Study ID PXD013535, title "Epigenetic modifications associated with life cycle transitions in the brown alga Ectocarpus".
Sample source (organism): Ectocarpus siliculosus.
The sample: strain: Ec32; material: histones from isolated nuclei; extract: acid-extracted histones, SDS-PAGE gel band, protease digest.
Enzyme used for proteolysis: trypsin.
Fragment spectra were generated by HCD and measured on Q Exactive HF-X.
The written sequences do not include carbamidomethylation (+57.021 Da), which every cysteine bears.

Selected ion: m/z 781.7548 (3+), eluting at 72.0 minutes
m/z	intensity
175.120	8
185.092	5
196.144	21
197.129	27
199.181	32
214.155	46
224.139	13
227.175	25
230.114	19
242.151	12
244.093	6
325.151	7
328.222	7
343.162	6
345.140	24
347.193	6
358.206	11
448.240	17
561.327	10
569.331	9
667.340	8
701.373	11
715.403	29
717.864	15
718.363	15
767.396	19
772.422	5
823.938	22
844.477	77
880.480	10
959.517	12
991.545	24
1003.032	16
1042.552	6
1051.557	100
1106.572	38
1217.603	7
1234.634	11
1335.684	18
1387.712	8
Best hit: QLPSGTLLVTGPYSVN[Deamidated]GVPMRR
Posterior probability: 0.85
Next best: none of these (0.15)
Chemical formula: C103H171N29O31S
Monoisotopic mass: 2342.2417 Da
Protein: 60S ribosomal protein L6 (Esi_0055_0025, D7G468)
Location: 61-82
Protein's organism: Ectocarpus siliculosus
Neutral mass: 2342.243 Da
Peak annotations:
175.12  y1
185.09  PS internal
197.13  VP internal
199.18  LL-CO internal
214.16  a2
224.14  b2-H2O
227.18  LL internal
242.15  b2
328.22  TLL internal
343.16  PSGT internal
358.21  y6^2
569.33  PSGTLL internal
667.34  y12^2
701.37  y20^3
715.40  y6
717.86  y13^2
718.36  y13^2+i
767.40  y14^2
823.94  y15^2
880.48  y16^2
959.52  y18^2
1003.03  y19^2
1042.55  y20-H2O^2
1051.56  y20^2